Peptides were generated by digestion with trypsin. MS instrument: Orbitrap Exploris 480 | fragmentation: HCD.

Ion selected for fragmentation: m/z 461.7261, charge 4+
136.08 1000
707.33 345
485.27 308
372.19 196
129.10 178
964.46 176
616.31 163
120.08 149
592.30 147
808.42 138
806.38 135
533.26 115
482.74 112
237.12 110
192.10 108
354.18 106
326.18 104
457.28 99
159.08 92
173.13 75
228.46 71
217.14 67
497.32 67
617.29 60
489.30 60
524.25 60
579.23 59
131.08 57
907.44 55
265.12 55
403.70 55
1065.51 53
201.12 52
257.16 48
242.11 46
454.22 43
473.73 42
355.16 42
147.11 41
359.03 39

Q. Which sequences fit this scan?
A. KGADIMYTGTVDCWRK
How sure: 0.99

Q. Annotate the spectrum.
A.
136.08  Y immonium
707.33  y5
485.27  b5
372.19  b4
129.10  y1-H2O
964.46  y8
616.31  b6
120.08  b3-H2O++
592.30  y4
533.26  y9++
482.74  y8++
237.12  int. YT-CO
354.18  b4-H2O
457.28  a5
159.08  int. TG
173.13  int. TV-CO
489.30  y3
524.25  y9-H2O++
131.08  int. TG-CO
907.44  y7
265.12  int. YT
403.70  y6++
1065.51  y9
201.12  int. TV
257.16  b3
454.22  y7++
473.73  y8-H2O++
355.16  b4-NH3
147.11  y1